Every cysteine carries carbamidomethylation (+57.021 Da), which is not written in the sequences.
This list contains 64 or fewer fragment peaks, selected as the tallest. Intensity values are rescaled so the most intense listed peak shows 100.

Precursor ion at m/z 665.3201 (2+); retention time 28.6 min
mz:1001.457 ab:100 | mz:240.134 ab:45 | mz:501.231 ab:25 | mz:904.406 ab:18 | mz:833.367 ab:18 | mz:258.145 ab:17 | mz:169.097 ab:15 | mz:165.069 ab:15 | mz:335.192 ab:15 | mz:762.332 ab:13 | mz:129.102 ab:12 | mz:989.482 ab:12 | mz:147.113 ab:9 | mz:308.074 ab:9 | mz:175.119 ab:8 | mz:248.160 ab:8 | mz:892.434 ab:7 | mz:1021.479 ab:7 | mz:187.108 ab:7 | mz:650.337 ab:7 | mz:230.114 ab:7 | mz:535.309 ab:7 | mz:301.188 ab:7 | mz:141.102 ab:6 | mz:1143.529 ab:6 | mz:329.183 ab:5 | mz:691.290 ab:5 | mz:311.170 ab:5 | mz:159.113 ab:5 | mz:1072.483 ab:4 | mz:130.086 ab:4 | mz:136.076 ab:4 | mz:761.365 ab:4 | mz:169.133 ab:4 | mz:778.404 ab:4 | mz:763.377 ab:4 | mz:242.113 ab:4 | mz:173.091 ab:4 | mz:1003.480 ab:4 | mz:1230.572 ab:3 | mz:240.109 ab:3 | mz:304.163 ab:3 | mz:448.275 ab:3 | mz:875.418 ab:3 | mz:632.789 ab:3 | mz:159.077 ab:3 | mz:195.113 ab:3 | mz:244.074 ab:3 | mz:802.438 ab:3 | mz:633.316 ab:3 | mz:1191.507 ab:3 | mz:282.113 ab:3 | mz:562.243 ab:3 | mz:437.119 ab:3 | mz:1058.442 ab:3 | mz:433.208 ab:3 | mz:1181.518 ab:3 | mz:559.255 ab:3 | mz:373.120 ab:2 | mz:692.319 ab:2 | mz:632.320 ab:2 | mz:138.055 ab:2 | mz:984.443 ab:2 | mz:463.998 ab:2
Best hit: VSAAPAAAEEEER
Confidence in the match: 99%
Modified residues: none; Chemical formula: C54H88N16O23; Mass error: +3.6 ppm; Explained intensity: 62%; Bond coverage: 12 of 12; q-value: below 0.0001; Protein: Large neutral amino acids transporter small subunit 1 isoform X1 (SLC7A5, A0A6J2F1Y0); Residues: 10-22; Neutral mass: 1328.626 Da; Residues the ladder does not order: none
Marked peaks: [(175.12, "y1+"), (304.16, "y2+"), (433.21, "y3+"), (562.24, "y4+"), (691.29, "y5+"), (762.33, "y6+"), (833.37, "y7+"), (904.41, "y8+"), (1001.46, "y9+"), (501.23, "y9++"), (1072.48, "y10+"), (1143.53, "y11+"), (1230.57, "y12+"), (187.11, "b2+"), (258.15, "b3+"), (329.18, "b4+"), (984.44, "y9-NH3+"), (169.10, "b2-H2O+"), (240.13, "b3-H2O+"), (311.17, "b4-H2O+"), (159.11, "a2+"), (301.19, "a4+"), (159.08, "int. SA"), (230.11, "int. SAA")]

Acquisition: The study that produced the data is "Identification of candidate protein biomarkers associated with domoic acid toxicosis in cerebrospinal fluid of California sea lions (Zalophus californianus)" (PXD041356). Derived from Zalophus californianus. Recorded for this sample: material: cerebrospinal fluid; setting: stranded animals in rehabilitation, collected post-mortem. Digestion of the proteins employed trypsin. The instrument was Orbitrap Fusion Lumos.